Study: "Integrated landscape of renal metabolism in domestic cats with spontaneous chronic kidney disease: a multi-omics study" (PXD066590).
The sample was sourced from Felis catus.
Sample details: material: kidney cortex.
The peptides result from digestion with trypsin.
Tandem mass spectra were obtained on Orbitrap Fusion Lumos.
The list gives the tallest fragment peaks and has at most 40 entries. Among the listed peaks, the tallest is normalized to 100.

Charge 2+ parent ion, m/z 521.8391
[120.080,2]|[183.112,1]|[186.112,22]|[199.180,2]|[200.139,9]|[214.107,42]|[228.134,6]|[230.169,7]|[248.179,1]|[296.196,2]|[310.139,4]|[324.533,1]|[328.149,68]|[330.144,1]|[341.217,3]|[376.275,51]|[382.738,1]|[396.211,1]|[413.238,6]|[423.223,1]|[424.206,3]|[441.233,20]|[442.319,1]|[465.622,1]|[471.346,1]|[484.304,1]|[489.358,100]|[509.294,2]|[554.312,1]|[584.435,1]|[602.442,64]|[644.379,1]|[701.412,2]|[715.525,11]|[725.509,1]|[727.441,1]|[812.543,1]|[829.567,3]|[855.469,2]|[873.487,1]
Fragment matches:
m/z 230.169: tag ion
m/z 310.139: b(3)-H2O
m/z 328.149: b(3)
m/z 376.275: y(1)
m/z 413.238: a(4)
m/z 423.223: b(4)-H2O
m/z 441.233: b(4)
m/z 471.346: y(2)-H2O
m/z 489.358: y(2)
m/z 554.312: b(5)
m/z 584.435: y(3)-H2O
m/z 602.442: y(3)
m/z 715.525: y(4)
Top candidate: (+42.01)-DLGLLLK(+229.16) (prob. 0.75)
Precursor neutral mass: 1041.664 Da